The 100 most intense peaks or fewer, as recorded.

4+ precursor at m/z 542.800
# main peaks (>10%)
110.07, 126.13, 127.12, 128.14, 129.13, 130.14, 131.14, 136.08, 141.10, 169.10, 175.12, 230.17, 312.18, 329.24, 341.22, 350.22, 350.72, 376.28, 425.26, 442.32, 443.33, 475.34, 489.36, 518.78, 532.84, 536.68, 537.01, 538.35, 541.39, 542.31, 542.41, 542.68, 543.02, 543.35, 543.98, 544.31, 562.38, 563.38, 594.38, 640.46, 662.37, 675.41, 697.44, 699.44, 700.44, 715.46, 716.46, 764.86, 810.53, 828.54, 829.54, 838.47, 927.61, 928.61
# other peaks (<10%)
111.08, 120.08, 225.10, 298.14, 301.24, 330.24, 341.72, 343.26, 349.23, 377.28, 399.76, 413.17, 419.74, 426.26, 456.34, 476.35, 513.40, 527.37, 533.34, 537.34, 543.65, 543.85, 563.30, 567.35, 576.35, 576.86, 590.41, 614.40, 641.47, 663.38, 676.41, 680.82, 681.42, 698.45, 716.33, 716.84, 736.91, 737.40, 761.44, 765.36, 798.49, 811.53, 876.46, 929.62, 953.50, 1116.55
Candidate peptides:
1) (+229.16)-VLVVPAEDYDYHILHR | almost certain
Modified residues: a TMT 6/10/11-plex tag on the N-terminus
Elemental formula: C98[13C]4H155N24[15N]O27
Monoisotopic mass: 2167.1629 Da
From protein: Laminin subunit alpha 3 (Lama3, A0A1B0GWM3)
Position in protein: 1203-1218
Protein's organism: Rattus norvegicus
Neutral mass: 2167.171 Da
Stretches of unproven order: E7-Y9
Labelled peaks: [(110.07, "imm H"), (111.08, "imm H iso1"), (126.13, "reporter ion"), (127.12, "reporter ion"), (128.14, "reporter ion"), (129.13, "reporter ion"), (130.14, "reporter ion"), (131.14, "reporter ion"), (136.08, "imm Y"), (175.12, "y1"), (230.17, "whole tag"), (298.14, "internal PAE"), (301.24, "a1"), (312.18, "y2"), (329.24, "b1"), (330.24, "b1 iso1"), (413.17, "internal PAED"), (419.74, "y6^2"), (425.26, "y3"), (426.26, "y3 iso1"), (442.32, "b2"), (443.33, "b2 iso1"), (513.40, "a3"), (538.35, "y4"), (640.46, "b4"), (641.47, "b4 iso1"), (675.41, "y5"), (680.82, "y10^2"), (716.33, "y11^2"), (764.86, "y12^2"), (765.36, "y12^2 iso1"), (838.47, "y6"), (953.50, "y7")]
Probably mixed in: (+229.16)-LLASTLVHSVK(+229.16), charge 3, m/z 542.69; its peaks: y1 376.28, b2 456.34, y2 475.34, b3 527.37, y3 562.38, b4 614.40, y4 699.44, b5 715.46, b6 828.54, b7 927.61

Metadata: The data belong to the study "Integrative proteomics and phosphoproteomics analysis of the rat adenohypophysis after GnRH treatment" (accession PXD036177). The sample is from Rattus norvegicus. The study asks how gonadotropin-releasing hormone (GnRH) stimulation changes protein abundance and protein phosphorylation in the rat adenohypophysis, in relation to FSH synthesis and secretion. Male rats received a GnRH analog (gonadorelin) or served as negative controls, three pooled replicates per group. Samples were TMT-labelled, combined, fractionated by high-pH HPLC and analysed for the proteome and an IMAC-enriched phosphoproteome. Conditions of this sample: material: adenohypophysis; multiplexed conditions: negative control and GnRH (gonadorelin) treated. Digest: trypsin. Note that the data were acquired on Q Exactive HF with HCD fragmentation.